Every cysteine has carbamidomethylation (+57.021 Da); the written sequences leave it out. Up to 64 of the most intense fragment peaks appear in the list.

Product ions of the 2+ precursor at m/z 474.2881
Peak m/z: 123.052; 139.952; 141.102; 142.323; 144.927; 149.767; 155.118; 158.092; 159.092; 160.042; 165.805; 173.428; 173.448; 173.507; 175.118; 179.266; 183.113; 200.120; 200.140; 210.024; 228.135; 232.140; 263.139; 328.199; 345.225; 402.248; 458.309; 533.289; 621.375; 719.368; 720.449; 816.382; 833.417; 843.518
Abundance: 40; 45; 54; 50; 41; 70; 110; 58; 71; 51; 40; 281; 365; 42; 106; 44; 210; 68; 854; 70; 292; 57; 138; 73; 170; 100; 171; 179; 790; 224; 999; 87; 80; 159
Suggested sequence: NIVYLLGR (very strong, 99%)
Error: +1.7 ppm | Share of listed intensity explained: 60% | Bonds covered: 6 of 7 | From protein: Tripartite motif-containing 80 (Trim80, Q3V061) | Protein's organism: Mus musculus | Precursor neutral mass: 946.562 Da
Peaks accounted for: y6+ (720.449), a2+ (200.140), y5+ (621.375), b2+ (228.135), y4+ (458.309), y3+ (345.225), internal VY (263.139), y1+ (175.118), y3-NH3+ (328.199), y1-NH3+ (158.092), y2+ (232.140)

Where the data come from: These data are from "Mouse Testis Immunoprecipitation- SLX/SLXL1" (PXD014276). Sample: Mus musculus. Experimental condition: material: testis lysate; treatment: SLX/SLXL1 antibody immunoprecipitation. Digestion enzyme: trypsin. The peptide ions were fragmented by HCD.